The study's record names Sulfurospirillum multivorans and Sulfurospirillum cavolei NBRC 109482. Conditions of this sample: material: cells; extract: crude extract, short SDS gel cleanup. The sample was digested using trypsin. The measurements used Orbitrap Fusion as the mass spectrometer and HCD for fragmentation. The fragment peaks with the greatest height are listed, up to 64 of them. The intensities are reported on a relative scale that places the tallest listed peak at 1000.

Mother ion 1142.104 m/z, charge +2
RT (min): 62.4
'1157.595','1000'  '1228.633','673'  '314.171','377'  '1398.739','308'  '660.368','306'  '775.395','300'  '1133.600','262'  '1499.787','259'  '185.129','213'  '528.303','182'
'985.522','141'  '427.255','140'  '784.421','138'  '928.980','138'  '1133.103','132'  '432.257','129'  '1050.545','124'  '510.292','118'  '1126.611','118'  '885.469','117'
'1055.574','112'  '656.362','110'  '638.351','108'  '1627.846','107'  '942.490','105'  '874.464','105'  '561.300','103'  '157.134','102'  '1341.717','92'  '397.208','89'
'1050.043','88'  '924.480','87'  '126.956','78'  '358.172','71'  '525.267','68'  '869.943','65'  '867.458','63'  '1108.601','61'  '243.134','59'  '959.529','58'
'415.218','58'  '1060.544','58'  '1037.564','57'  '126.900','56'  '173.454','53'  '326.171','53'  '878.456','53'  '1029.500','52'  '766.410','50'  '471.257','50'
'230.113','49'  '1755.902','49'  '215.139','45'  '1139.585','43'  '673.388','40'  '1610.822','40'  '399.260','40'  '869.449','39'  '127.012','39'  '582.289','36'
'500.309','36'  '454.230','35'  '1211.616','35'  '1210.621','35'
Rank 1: ALELTQQTGIAPWVDVEREK [99%]
Elemental formula: C101H163N27O33
Protein match: Small ribosomal subunit protein uS4 (rpsD, A0AA86E0M6)
Position in protein: 160-179
Species: Sulfurospirillum multivorans
Precursor neutral mass: 2282.193 Da
Ions assigned: 432.257 -> y3, 561.300 -> y4, 660.368 -> y5, 775.395 -> y6, 874.464 -> y7, 1060.544 -> y8, 1157.595 -> y9, 1228.633 -> y10, 1341.717 -> y11, 1398.739 -> y12, 1499.787 -> y13, 1627.846 -> y14, 1755.902 -> y15, 878.456 -> y15++, 928.980 -> y16++, 985.522 -> y17++, 1050.043 -> y18++, 185.129 -> b2, 314.171 -> b3, 427.255 -> b4, 528.303 -> b5, 656.362 -> b6, 784.421 -> b7, 885.469 -> b8, 942.490 -> b9, 1055.574 -> b10, 1126.611 -> b11, 1139.585 -> y9-H2O, 1210.621 -> y10-H2O, 1211.616 -> y10-NH3, 1610.822 -> y14-NH3, 869.449 -> y15-H2O++, 869.943 -> y15-NH3++, 510.292 -> b5-H2O, 638.351 -> b6-H2O, 766.410 -> b7-H2O, 867.458 -> b8-H2O, 924.480 -> b9-H2O, 1037.564 -> b10-H2O, 1108.601 -> b11-H2O, 157.134 -> a2, 399.260 -> a4, 500.309 -> a5, 1133.103 -> prec-H2O++, 1133.600 -> prec-NH3++, 215.139 -> int(LT), 230.113 -> int(TQ), 243.134 -> int(LE), 358.172 -> int(TQQ), 471.257 -> int(LTQQ), 1050.545 -> y18++ M+1